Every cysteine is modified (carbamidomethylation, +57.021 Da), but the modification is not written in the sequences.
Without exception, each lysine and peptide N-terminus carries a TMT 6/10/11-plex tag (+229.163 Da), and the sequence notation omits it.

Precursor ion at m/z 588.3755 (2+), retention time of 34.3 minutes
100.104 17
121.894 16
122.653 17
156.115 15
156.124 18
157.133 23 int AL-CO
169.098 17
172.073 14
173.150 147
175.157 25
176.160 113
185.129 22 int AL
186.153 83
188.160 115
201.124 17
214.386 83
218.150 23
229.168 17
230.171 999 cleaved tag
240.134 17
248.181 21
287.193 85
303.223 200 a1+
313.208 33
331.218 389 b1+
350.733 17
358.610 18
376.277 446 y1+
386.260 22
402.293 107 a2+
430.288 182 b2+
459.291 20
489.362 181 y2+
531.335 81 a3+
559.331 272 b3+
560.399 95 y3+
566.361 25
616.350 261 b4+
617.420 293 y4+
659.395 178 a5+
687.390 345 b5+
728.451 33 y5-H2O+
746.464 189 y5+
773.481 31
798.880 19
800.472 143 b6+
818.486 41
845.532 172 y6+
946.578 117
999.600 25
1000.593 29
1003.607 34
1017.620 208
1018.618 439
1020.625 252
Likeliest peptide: TVEGALK
Certainty: very high
Modified residues: only the fixed ones | Precursor mass error: +3.2 ppm | Explained intensity: 68% | Cleavages seen: 6 of 6 | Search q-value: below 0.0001 | Observed mass: 1174.736 Da | Order not fixed by the main ion series: none

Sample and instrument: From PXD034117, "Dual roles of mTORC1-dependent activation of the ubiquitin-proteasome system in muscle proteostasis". The sample was sourced from Mus musculus. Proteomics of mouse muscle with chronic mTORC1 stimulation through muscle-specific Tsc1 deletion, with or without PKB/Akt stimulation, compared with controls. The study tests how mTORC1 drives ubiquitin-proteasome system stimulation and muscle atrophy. Conditions of this sample: material: skeletal muscle. The protease here was trypsin. For these measurements the instrument was Q Exactive HF.